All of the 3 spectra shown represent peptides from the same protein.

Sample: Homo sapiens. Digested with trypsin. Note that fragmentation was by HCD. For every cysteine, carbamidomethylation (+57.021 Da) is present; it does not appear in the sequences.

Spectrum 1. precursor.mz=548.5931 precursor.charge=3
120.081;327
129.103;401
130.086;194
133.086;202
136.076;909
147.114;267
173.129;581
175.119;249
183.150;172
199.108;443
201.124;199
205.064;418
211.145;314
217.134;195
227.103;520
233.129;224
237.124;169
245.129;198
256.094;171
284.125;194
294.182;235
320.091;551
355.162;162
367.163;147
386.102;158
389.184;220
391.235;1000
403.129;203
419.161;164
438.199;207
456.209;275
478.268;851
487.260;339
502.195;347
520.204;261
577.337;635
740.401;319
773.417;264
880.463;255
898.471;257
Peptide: M(ox)GDVTPEGTYVSPFK 0.99
Fragment annotation: 120.081: immonium F, 129.103: y1-18, 130.086: y1-17, 136.076: immonium Y, 147.114: y1, 173.129: internal VT-28, 199.108: internal TP, 201.124: internal VT, 205.064: b2, 217.134: internal PF-28, 227.103: internal PE, 245.129: internal PF, 256.094: b3-64, 284.125: internal PEG, 294.182: y2, 320.091: b3, 355.162: b4-64, 391.235: y3, 419.161: b4, 456.209: b5-64, 478.268: y4, 502.195: b5-18, 520.204: b5, 577.337: y5, 740.401: y6, 880.463: y8-18, 898.471: y8

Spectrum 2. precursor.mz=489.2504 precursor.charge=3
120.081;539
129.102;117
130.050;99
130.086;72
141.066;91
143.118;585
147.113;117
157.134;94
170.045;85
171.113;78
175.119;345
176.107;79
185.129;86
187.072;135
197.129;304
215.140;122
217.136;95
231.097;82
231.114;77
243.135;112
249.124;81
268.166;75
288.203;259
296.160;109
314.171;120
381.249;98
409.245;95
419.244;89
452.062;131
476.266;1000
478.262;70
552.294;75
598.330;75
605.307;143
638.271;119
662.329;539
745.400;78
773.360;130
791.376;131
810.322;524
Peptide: ELALFTEGEGMLR 0.99
Fragment annotation: 120.081: immonium F, 157.134: internal LA-28, 175.119: y1, 185.129: internal LA, 187.072: internal EG, 215.140: a2, 231.097: internal TE, 231.114: internal FT-18, 243.135: b2, 249.124: internal FT, 288.203: y2, 296.160: b3-18, 314.171: b3, 409.245: b4-18, 419.244: y3, 476.266: y4, 605.307: y5, 662.329: y6, 773.360: y7-18, 791.376: y7

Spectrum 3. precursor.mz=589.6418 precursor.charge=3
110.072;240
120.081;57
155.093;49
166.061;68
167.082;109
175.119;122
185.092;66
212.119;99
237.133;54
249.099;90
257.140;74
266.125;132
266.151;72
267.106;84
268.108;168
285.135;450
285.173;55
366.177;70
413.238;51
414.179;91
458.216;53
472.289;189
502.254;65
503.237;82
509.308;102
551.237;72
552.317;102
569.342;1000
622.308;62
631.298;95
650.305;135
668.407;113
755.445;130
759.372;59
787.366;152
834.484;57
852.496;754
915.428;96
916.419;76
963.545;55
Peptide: FHEHVHQPSVPPSLR 0.99
Fragment annotation: 110.072: immonium H, 120.081: immonium F, 167.082: internal PS-18, 175.119: y1, 185.092: internal PS, 237.133: internal HV, 257.140: a2, 266.125: internal HQ, 285.135: b2, 285.173: y5^2+, 366.177: internal EHV, 414.179: b3, 458.216: b7^2+, 472.289: y4, 502.254: internal HVHQ, 503.237: internal HEHV, 551.237: b4, 552.317: y5-17, 569.342: y5, 622.308: a5, 650.305: b5, 668.407: y6, 755.445: y7, 759.372: a6, 787.366: b6, 834.484: y8-18, 852.496: y8, 915.428: b7

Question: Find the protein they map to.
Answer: Peroxisomal acyl-coenzyme A oxidase 3 (ACOX3, O15254).

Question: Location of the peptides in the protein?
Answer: ELALFTEGEGMLR (34-46), MGDVTPEGTYVSPFK (277-291), FHEHVHQPSVPPSLR (571-585).

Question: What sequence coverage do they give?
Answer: They cover 43 of 700 residues (6%).